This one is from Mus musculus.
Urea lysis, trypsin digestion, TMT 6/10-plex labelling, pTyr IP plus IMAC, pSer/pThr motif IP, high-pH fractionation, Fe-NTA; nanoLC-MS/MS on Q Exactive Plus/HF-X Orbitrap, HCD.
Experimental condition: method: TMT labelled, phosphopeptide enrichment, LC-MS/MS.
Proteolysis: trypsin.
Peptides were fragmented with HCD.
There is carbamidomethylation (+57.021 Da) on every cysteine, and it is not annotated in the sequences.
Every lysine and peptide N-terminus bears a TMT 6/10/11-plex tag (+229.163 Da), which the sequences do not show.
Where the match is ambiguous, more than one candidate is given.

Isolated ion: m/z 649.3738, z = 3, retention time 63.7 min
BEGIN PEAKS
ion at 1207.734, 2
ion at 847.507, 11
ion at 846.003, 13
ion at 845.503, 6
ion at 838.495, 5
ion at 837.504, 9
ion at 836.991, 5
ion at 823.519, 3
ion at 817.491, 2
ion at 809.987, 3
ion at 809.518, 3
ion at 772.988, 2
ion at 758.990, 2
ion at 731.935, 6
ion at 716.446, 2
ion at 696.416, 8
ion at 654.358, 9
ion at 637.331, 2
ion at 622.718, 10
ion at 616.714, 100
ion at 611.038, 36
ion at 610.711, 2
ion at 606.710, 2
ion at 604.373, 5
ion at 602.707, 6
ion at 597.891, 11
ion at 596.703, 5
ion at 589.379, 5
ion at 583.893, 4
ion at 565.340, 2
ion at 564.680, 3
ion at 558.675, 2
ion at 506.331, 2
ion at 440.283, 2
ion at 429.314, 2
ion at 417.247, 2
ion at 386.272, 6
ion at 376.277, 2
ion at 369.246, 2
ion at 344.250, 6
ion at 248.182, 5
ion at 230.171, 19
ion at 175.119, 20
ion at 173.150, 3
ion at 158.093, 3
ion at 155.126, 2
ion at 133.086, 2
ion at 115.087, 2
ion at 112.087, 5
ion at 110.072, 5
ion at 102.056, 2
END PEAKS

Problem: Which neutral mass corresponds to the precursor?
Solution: Result 1945.100 Da; calc: (m/z − 1.00728) × 3.

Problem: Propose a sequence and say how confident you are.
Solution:
#1 RAPSPVKPAS[+79.9663]LER - very high

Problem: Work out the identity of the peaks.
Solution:
- 102.06: Imm-E
- 112.09: Imm-R-NH3
- 158.09: y1-NH3
- 175.12: y1
- 230.17: whole tag
- 386.27: b1
- 417.25: y3
- 429.31: a2
- 440.28: b2-NH3
- 589.38: b7-NH3^2+
- 597.89: b7^2+
- 604.37: y9-H3PO4^2+
- 616.71: precursor-H3PO4^3+
- 654.36: y6-H3PO4
- 696.42: y11-H3PO4^2+
- 716.45: b10-H3PO4^2+
- 731.94: y12-H3PO4^2+
- 772.99: b11-H3PO4^2+
- 1207.73: y9-H3PO4

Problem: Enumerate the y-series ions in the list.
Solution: y1 and y3.